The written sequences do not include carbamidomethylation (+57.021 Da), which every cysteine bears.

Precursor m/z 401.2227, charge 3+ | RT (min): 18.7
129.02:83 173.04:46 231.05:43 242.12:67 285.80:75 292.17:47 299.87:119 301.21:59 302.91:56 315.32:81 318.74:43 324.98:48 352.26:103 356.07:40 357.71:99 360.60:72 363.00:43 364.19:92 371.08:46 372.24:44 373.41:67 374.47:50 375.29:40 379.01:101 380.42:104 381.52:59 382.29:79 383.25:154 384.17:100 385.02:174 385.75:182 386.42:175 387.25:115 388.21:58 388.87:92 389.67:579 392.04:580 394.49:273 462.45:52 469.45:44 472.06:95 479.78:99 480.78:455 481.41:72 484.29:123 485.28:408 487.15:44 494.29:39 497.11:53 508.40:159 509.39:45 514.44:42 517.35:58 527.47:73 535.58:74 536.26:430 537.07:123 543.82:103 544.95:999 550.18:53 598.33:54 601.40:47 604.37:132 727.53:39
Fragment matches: 517.35 y4; 604.37 y5; 302.91 y5²⁺; 480.78 y8²⁺; 544.95 y9²⁺; 242.12 b2; 598.33 b5; 299.87 b5²⁺; 129.02 y1-H2O
Putative peptide: LQRAESLQEK
Confidence: very strong
Elemental formula: C50H88N16O18 | Calculated mass: 1200.6463 Da | Precursor error: +0.0 ppm | Matched intensity: 25% | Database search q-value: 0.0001 | Organism: Mus musculus | Observed mass: 1200.646 Da | Residues whose order the peaks leave open: R3-E5, L7-K10

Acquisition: The biological material was derived from Mus musculus. Soleus muscle proteins, apparently split into soluble and insoluble fractions, tryptic digestion, LC-MS/MS data-dependent acquisition on LTQ Orbitrap Elite; Mascot search against UniProt, 1% FDR; label-free quantification in Progenesis. Sample details: strain: C57BL/6J; material: soleus muscle; treatment: hypergravity. Cleaved with trypsin. Instrument for these spectra: LTQ Orbitrap Elite. Low-resolution MS/MS; allow 0.5 m/z on fragment masses.